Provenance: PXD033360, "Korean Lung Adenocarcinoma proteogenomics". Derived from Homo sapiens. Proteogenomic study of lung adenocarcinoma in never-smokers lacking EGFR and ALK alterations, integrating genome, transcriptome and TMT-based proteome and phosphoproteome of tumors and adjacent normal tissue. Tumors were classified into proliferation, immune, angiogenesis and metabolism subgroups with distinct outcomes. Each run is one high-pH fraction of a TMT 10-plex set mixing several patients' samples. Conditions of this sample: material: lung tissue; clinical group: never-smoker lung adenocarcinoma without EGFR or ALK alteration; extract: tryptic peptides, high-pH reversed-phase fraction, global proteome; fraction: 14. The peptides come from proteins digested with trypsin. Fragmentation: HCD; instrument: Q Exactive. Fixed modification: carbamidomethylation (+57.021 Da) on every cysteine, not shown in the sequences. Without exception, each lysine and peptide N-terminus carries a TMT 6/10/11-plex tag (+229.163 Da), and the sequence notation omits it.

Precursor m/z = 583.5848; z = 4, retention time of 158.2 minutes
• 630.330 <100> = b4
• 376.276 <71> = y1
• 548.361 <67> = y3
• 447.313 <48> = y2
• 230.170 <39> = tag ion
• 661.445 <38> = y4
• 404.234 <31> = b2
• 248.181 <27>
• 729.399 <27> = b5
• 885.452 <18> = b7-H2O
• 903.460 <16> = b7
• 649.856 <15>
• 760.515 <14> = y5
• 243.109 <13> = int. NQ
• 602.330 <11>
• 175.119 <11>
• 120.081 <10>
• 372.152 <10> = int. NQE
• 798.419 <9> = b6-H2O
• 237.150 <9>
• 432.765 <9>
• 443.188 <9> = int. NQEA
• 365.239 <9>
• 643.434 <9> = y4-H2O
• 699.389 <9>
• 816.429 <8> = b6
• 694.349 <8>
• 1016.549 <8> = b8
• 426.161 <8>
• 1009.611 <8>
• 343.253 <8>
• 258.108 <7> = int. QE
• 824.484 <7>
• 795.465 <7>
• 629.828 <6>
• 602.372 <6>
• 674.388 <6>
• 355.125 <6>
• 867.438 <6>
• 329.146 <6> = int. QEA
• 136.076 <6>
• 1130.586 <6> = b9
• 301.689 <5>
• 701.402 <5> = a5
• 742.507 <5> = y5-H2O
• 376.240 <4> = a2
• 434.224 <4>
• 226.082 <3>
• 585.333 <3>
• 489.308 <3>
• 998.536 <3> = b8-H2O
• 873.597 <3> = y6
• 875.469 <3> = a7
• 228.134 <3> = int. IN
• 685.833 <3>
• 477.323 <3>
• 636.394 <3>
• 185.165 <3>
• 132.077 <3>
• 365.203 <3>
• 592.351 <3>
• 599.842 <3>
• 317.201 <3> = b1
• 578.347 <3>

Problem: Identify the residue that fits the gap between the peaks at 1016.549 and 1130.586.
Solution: The interval measures 114.037 and matches asparagine (N), residue mass 114.043.

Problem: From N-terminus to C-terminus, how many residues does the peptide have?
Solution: Length: 18 residues.

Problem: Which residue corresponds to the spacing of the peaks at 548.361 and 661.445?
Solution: The observed gap, 113.084, agrees with the residue mass of leucine or isoleucine (L/I), 113.084.

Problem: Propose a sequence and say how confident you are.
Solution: SSPEVSSINQEALVLTAK, probability 99%

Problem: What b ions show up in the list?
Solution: b1, b2, b4, b5, b6, b7, b8 and b9.

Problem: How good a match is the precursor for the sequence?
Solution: Using the theoretical m/z of 583.5847, one obtains an error of +0.1 ppm.

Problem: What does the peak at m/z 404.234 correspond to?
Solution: Identity of m/z 404.234: b2 - the first 2 residues (SS), charge 1+.

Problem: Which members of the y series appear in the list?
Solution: y1, y2, y3, y4, y5 and y6.